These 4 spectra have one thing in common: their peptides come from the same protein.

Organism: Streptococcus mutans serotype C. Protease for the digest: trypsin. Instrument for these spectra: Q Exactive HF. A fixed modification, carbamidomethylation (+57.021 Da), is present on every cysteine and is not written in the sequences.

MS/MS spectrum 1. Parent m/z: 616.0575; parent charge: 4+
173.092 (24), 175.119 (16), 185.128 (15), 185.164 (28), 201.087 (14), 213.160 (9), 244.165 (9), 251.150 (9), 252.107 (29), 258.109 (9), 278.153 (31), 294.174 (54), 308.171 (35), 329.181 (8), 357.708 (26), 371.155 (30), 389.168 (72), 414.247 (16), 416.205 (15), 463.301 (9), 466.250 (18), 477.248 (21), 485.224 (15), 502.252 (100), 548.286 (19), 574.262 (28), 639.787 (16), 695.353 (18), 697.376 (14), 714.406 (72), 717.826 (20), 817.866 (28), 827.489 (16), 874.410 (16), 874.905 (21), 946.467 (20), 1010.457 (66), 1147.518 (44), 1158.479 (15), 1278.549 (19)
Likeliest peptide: NHHLIVLAEGVMHGEEFAAQMK
Estimated confidence: almost certain
Peaks accounted for: 173.092 = int. AE-CO | 185.128 = int. LA | 185.164 = int. IV-CO | 201.087 = int. AE | 213.160 = int. IV | 251.150 = int. HL | 252.107 = b2 | 258.109 = int. AEG | 278.153 = y2 | 308.171 = b5++ | 357.708 = b6++ | 371.155 = b3-H2O | 389.168 = b3 | 414.247 = b7++ | 463.301 = int. HLIV | 477.248 = y4 | 485.224 = b4-NH3 | 502.252 = b4 | 548.286 = y5 | 574.262 = y10++ | 639.787 = y11++ | 695.353 = y6 | 697.376 = b6-NH3 | 714.406 = b6 | 717.826 = y13++ | 817.866 = y15++ | 827.489 = b7 | 874.410 = y16++ | 874.905 = y16++ isotope | 1010.457 = y9 | 1147.518 = y10 | 1278.549 = y11

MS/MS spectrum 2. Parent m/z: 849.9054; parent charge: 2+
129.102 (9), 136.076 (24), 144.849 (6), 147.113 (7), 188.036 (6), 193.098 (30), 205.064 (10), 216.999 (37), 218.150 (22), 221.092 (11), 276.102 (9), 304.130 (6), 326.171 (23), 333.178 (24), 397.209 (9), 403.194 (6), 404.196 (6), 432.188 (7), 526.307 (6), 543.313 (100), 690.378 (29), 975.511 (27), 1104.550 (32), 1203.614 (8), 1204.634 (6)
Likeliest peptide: GYAGM(ox)VEGDIFPLDAK
Estimated confidence: almost certain
Peaks accounted for: 129.102 = y1-H2O | 136.076 = immonium Y | 147.113 = y1 | 193.098 = a2 | 205.064 = int. GM(ox) | 218.150 = y2 | 221.092 = b2 | 276.102 = int. AGM(ox) | 304.130 = int. GM(ox)V | 326.171 = int. PLD | 333.178 = y3 | 397.209 = int. PLDA | 432.188 = b5-CH4SO | 543.313 = y5 | 690.378 = y6 | 975.511 = y9 | 1104.550 = y10 | 1203.614 = y11

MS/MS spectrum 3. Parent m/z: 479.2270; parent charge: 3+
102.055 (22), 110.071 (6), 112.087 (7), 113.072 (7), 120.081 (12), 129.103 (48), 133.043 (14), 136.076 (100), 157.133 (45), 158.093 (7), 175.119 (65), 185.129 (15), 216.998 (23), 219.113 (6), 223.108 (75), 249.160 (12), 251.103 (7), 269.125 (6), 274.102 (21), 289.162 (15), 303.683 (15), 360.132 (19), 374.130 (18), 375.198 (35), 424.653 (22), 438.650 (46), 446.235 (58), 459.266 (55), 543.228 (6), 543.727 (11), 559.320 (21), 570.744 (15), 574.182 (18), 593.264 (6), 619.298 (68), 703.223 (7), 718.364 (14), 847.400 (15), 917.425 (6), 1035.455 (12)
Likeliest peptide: AISEGMEVCGINR
Estimated confidence: almost certain
Peaks accounted for: 102.055 = immonium E | 112.087 = immonium R-NH3 | 133.043 = immonium C(cam) | 157.133 = a2 | 158.093 = y1-NH3 | 175.119 = y1 | 185.129 = b2 | 274.102 = int. SEG | 289.162 = y2 | 459.266 = y4 | 619.298 = y5 | 718.364 = y6 | 847.400 = y7 | 1035.455 = y9

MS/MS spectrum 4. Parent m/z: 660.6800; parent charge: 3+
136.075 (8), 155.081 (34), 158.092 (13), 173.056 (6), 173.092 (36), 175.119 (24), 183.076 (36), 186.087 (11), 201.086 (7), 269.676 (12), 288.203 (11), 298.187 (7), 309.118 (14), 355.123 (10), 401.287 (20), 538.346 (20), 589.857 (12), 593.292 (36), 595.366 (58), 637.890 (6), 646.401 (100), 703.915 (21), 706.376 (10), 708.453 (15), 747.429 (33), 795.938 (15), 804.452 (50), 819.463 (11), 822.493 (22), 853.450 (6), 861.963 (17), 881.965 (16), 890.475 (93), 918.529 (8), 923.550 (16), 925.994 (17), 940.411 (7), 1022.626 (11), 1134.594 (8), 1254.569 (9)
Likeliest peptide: EAGDNSDLRVTNLGHILR
Estimated confidence: almost certain
Peaks accounted for: 158.092 = y1-NH3 | 173.056 = int. GD | 173.092 = a2 | 175.119 = y1 | 183.076 = b2-H2O | 201.086 = b2 | 269.676 = y4++ | 288.203 = y2 | 298.187 = y5++ | 355.123 = b4-H2O | 401.287 = y3 | 538.346 = y4 | 589.857 = y10++ | 595.366 = y5 | 637.890 = y11-NH3++ | 646.401 = y11++ | 703.915 = y12++ | 708.453 = y6 | 747.429 = y13++ | 795.938 = y14-NH3++ | 804.452 = y14++ | 822.493 = y7 | 853.450 = y15-NH3++ | 861.963 = y15++ | 881.965 = y16-NH3++ | 890.475 = y16++ | 925.994 = y17++ | 940.411 = b9-H2O | 1254.569 = b12-H2O

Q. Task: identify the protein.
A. ATP-dependent 6-phosphofructokinase (pfkA, Q8DTX6).

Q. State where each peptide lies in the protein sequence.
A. AISEGMEVCGINR (27-39), GYAGMVEGDIFPLDAK (40-55), NHHLIVLAEGVMHGEEFAAQMK (215-236), EAGDNSDLRVTNLGHILR (237-254).

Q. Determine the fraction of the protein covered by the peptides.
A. 69 of 337 amino acid residues (20%).